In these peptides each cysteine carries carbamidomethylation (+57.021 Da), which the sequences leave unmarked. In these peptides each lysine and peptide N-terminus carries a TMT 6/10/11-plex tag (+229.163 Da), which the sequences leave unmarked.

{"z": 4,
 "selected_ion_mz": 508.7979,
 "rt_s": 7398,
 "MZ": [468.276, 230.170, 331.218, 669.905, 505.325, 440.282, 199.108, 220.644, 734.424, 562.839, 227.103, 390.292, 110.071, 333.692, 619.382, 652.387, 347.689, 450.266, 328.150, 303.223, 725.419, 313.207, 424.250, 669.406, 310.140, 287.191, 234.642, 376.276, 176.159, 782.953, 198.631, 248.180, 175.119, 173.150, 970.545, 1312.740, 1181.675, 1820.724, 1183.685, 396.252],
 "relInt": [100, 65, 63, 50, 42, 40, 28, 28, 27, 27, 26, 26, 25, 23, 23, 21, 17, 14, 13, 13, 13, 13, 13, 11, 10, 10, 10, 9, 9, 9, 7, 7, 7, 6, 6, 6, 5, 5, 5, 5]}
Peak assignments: nothing assigned
Proposed peptide: no peptide assigned
Neutral mass: 2031.162 Da

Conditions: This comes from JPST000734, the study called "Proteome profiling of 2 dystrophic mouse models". Sample source (organism): Mus musculus. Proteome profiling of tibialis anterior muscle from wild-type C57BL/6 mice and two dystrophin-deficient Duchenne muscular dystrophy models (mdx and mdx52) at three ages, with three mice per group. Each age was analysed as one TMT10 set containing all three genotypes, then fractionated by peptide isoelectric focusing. Sample details: strain: C57BL/6 background; material: tibialis anterior muscle; health: mixed: healthy and Duchenne muscular dystrophy models; time: 16 weeks of age; multiplexed genotypes: wild type, mdx, mdx52 (3 mice each). Digestion protease: trypsin. Peptides were fragmented with HCD and the spectra were recorded on Q Exactive.